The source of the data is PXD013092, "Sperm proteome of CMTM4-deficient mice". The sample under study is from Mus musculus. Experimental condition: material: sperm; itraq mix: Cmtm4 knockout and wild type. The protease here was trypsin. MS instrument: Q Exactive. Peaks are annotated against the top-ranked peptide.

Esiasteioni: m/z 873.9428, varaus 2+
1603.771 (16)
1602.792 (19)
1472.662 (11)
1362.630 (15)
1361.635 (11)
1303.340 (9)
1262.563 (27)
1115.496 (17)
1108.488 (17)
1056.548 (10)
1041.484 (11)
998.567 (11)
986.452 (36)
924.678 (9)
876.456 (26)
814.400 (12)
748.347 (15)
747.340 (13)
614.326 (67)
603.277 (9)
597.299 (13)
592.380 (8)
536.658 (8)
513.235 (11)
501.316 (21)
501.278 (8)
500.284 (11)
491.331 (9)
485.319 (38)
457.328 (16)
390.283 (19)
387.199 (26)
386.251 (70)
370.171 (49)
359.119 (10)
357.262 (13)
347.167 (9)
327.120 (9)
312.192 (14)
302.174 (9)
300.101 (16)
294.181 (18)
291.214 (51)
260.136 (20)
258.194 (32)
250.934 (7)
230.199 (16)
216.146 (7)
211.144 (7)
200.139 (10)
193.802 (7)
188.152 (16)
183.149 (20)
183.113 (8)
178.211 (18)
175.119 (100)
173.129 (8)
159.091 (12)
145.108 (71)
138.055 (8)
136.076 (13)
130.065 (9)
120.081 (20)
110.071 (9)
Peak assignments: 120.081 is immonium F, 145.108 is tag ion, 175.119 is y1, 183.149 is int(LP-28), 211.144 is int(LP), 230.199 is a1, 258.194 is b1, 359.119 is int(EDN), 370.171 is y3-17, 386.251 is b2, 387.199 is y3, 457.328 is a3, 485.319 is b3, 500.284 is y4, 597.299 is y5-17, 614.326 is y5, 986.452 is y9, 1115.496 is y10, 1262.563 is y11, 1361.635 is y12, 1362.630 is y12 isotope, 1472.662 is y13-17
Interpretation: (itraq4)-IQVFEGAEDNLPDR
Conf.: 99%
PTMs: an iTRAQ 4-plex tag on the N-terminus | Elemental formula: C73[13C]3H119N20[15N]O26 | Theoretical neutral mass: 1745.8706 Da | Explained intensity: 55% | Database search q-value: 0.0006 | From protein: Glycerate kinase (Glyctk, A0A0R4J1H2) | Location: 136-149 | Observed mass: 1745.871 Da | Order not shown by the fragments: G6-D9, P12-D13